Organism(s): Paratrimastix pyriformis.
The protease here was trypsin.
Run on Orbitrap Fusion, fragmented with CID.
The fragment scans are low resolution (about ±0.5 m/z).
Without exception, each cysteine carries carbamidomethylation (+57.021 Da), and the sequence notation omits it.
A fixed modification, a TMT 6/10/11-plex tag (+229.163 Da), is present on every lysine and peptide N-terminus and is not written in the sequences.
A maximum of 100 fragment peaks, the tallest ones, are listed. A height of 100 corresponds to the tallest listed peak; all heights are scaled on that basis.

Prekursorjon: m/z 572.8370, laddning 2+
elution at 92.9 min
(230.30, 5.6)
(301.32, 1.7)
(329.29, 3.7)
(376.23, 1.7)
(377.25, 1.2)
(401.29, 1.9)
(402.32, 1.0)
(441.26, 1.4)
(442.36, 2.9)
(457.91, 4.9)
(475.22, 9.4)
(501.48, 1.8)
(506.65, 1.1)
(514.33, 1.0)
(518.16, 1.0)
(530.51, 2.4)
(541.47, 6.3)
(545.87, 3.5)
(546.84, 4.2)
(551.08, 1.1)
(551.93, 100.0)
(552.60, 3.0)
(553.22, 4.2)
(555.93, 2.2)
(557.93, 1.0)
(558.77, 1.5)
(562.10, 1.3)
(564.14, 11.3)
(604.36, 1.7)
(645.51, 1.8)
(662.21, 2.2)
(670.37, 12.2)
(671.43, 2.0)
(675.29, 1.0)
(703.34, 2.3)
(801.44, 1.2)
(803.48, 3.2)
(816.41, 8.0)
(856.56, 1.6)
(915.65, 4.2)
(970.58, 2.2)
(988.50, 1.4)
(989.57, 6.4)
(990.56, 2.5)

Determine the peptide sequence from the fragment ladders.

The precursor ion at m/z 572.8370 carries charge 2+, so its neutral mass is 1143.659 Da.

y ladder (C-terminus first), start = water + proton (19.018):
y? 475.22: +456.20 = a gap that could be K(+229.16) + V
y? 703.34: +228.12 = a gap that could be D + L/I, or E + V, or M + P, or N + N
y? 816.41: +113.07 = L/I
MH+ - last y ion: 328.26 = V with the terminal +229.16

Starting from a proton (1.007), the b series reads from the N-terminus:
b1 329.29: +328.28 = V with the terminal +229.16
b2 442.36: +113.07 = L/I
b3 541.47: +99.11 = V
b4 670.37: +128.90 = E
b5 856.56: +186.19 = W
b6 970.58: +114.02 = N
Delta (MH+ - H2O - last b): 156.08 = R

matched_peptide = VLVEWNR; calculated_mass = 1143.660 Da. These steps cannot tell L from I.

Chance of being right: 99%
Marked peaks: 670.37 -> b(4), 564.14 -> precursor-H2O++, 475.22 -> y(3), 816.41 -> y(6), 541.47 -> b(3), 329.29 -> b(1), 442.36 -> b(2), 703.34 -> y(5), 970.58 -> b(6), 671.43 -> b(4) iso1, 856.56 -> b(5)